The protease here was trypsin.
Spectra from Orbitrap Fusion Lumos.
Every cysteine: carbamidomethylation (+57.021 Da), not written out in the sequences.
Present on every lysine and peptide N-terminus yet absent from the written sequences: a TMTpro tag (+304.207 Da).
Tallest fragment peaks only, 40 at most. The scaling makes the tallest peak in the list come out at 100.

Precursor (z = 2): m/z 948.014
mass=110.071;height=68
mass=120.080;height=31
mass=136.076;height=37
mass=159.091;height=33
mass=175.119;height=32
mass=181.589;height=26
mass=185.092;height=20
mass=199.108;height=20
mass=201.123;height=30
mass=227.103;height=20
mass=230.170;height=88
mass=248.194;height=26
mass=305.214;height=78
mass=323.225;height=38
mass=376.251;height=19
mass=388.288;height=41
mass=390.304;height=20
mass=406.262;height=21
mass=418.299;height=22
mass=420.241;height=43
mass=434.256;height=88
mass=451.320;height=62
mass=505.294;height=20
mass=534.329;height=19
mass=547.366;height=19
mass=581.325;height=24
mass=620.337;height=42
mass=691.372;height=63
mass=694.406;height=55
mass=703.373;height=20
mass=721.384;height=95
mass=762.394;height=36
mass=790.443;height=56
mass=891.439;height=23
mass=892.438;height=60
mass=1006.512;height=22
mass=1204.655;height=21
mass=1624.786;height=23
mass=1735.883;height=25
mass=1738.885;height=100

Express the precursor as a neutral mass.
Take the m/z, subtract 1.00728, multiply what remains by 2, and you get 1894.013 Da.

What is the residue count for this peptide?
15 residues long.

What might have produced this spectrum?
- EWAVVLGDTTVTSGR, probability 99%

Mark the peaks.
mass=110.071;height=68 unassigned
mass=120.080;height=31 unassigned
mass=136.076;height=37 unassigned
mass=159.091;height=33 immonium W
mass=175.119;height=32 y1
mass=181.589;height=26 unassigned
mass=185.092;height=20 unassigned
mass=199.108;height=20 unassigned
mass=201.123;height=30 unassigned
mass=227.103;height=20 unassigned
mass=230.170;height=88 unassigned
mass=248.194;height=26 unassigned
mass=305.214;height=78 intact tag
mass=323.225;height=38 unassigned
mass=376.251;height=19 unassigned
mass=388.288;height=41 unassigned
mass=390.304;height=20 unassigned
mass=406.262;height=21 a1
mass=418.299;height=22 unassigned
mass=420.241;height=43 unassigned
mass=434.256;height=88 b1
mass=451.320;height=62 unassigned
mass=505.294;height=20 unassigned
mass=534.329;height=19 unassigned
mass=547.366;height=19 unassigned
mass=581.325;height=24 unassigned
mass=620.337;height=42 b2
mass=691.372;height=63 b3
mass=694.406;height=55 unassigned
mass=703.373;height=20 y7-H2O
mass=721.384;height=95 y7
mass=762.394;height=36 unassigned
mass=790.443;height=56 b4
mass=891.439;height=23 unassigned
mass=892.438;height=60 unassigned
mass=1006.512;height=22 y10
mass=1204.655;height=21 y12
mass=1624.786;height=23 unassigned
mass=1735.883;height=25 unassigned
mass=1738.885;height=100 unassigned

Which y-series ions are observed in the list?
y1, y7, y10 and y12.